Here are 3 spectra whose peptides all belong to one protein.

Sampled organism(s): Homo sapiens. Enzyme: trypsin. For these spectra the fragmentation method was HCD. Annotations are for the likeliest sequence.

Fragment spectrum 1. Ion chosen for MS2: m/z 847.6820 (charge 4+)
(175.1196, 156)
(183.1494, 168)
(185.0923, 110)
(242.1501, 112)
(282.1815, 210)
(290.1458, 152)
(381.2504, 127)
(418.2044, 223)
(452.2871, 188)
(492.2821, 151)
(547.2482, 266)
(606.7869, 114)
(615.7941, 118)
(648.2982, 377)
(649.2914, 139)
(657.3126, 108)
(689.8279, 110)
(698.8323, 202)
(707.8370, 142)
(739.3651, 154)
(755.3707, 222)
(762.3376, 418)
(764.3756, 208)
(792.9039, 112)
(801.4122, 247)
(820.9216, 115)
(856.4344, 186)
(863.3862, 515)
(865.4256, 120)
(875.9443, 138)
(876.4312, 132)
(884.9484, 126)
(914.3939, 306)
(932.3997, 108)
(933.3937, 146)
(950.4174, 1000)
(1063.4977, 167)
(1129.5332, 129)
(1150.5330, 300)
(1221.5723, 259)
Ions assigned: 175.1196 = y1 +R, 290.1458 = y2 +D, 418.2044 = y3 +Q, 547.2482 = y4 +E, 648.2982 = y5 +T, 762.3376 = y6 +N, 863.3862 = y7 +T, 950.4174 = y8 +S, 1063.4977 = y9 +L, 1150.5330 = y10 +S, 1221.5723 = y11 +A, 801.4122 = y15(2+), 1129.5332 = b12, 615.7941 = b13(2+) +T, 932.3997 = y8-H2O, 933.3937 = y8-NH3, 792.9039 = y15-NH3(2+), 856.4344 = y16-H2O(2+), 606.7869 = b13-H2O(2+), 657.3126 = b14-H2O(2+), 707.8370 = b15-H2O(2+), 764.3756 = b16-H2O(2+), 820.9216 = b17-H2O(2+), 884.9484 = b18-H2O(2+), 242.1501 = LQ internal, 282.1815 = PIA internal, 381.2504 = PIAV internal, 452.2871 = LLQP internal
Likeliest peptide: GSGHSLTVTTGMTTTLLQPIAVASLSTNTEQDR (99%)

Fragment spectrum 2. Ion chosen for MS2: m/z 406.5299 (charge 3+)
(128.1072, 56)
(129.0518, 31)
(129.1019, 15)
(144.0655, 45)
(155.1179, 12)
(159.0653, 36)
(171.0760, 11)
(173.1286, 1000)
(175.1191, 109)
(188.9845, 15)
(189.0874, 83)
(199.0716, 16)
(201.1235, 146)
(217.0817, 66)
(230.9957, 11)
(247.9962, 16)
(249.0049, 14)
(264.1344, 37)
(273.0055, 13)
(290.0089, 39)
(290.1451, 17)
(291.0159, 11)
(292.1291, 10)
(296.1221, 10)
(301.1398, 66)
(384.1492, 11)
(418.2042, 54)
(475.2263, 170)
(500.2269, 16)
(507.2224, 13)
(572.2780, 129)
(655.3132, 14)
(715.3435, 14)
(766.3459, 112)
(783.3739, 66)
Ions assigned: 175.1191 = y1 +R, 290.1451 = y2 +D, 418.2042 = y4 +GA, 475.2263 = y5 +G, 572.2780 = y6 +P, 201.1235 = b2 +SI, 655.3132 = y7-H2O, 783.3739 = y8-H2O, 500.2269 = y10-H2O(2+), 173.1286 = a2, 189.0874 = DT-CO internal, 199.0716 = DT-H2O internal, 217.0817 = DT internal
Likeliest peptide: SIDTQTPGGADR (99%)

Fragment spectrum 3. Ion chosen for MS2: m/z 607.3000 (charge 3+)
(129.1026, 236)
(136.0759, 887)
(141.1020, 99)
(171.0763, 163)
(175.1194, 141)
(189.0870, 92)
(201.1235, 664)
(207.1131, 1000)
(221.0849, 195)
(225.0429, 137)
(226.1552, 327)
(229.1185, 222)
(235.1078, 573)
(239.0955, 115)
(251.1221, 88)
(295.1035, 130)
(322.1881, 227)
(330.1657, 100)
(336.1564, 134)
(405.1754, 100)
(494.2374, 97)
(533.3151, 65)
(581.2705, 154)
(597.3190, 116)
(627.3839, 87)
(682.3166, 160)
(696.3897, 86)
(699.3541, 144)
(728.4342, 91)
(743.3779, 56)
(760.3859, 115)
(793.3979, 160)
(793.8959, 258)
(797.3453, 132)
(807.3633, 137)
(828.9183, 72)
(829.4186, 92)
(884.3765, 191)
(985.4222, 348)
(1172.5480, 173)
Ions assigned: 175.1194 = y1 +R, 597.3190 = y4 +M(ox)FK, 760.3859 = y5 +Y, 1172.5480 = y9, 699.3541 = y11(2+) +PK, 793.3979 = y13(2+) +TS, 828.9183 = y14(2+) +A, 235.1078 = b2 +YA, 336.1564 = b3 +T, 405.1754 = b4-H2O, 207.1131 = a2, 171.0763 = TS-H2O internal, 189.0870 = TS internal, 226.1552 = PK internal, 136.0759 = imm Y, 793.8959 = y13(2+) isotope, 829.4186 = y14(2+) isotope
Likeliest peptide: YATSPKPNNSYM(ox)FKR (99%)

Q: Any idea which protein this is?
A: Protein FAM117B (FAM117B, Q6P1L5).

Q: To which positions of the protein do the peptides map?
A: SIDTQTPGGADR (391-402), YATSPKPNNSYMFKR (454-468), GSGHSLTVTTGMTTTLLQPIAVASLSTNTEQDR (531-563).

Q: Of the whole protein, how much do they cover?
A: Coverage by residue: 60 of 589 (10%).